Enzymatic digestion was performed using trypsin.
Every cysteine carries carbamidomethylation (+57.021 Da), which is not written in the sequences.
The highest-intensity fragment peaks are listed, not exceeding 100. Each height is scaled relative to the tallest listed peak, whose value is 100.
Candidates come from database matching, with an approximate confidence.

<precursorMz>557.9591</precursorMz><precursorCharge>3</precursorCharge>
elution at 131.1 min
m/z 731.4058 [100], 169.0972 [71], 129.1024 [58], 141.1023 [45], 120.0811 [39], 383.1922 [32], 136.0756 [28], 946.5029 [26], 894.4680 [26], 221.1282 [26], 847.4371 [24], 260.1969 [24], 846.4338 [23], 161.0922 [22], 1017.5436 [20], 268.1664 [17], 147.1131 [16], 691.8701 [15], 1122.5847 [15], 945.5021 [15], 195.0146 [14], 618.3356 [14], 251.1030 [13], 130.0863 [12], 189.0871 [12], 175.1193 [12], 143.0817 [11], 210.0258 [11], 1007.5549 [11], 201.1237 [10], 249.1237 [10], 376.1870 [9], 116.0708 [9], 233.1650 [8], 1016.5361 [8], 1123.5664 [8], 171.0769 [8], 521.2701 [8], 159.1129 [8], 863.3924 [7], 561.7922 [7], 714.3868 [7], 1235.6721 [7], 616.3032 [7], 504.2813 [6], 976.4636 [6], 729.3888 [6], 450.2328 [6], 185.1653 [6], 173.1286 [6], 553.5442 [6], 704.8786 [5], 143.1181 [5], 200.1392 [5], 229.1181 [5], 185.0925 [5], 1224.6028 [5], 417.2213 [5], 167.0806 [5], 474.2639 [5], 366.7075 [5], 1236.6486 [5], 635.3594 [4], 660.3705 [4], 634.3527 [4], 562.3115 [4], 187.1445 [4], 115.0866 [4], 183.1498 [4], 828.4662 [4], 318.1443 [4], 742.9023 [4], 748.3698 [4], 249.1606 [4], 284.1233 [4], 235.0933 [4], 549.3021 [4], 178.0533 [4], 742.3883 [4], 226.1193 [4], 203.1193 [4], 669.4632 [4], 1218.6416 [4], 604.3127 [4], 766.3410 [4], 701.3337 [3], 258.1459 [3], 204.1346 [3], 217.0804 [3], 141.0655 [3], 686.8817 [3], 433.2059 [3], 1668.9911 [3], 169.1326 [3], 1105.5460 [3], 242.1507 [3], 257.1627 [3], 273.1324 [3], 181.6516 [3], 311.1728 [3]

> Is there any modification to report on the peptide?
No, none to report.

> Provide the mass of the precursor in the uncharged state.
1670.855 Da, the result of (m/z minus 1.00728) times 3.

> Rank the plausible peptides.
* TSTFLDIYAERDLK | 0.99

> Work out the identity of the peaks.
120.0811 [Imm-F], 129.1024 [y1-18], 130.0863 [y1-17], 136.0756 [Imm-Y], 147.1131 [y1], 161.0922 [a2], 171.0769 [b2-18], 189.0871 [b2], 257.1627 [y4-18^2+], 260.1969 [y2], 376.1870 [int FLD], 504.2813 [y8^2+], 561.7922 [y9^2+], 618.3356 [y10^2+], 660.3705 [y5], 691.8701 [y11^2+], 731.4058 [y6], 742.3883 [y12^2+], 894.4680 [y7], 1007.5549 [y8], 1105.5460 [y9-17], 1122.5847 [y9], 1218.6416 [y10-17], 1235.6721 [y10]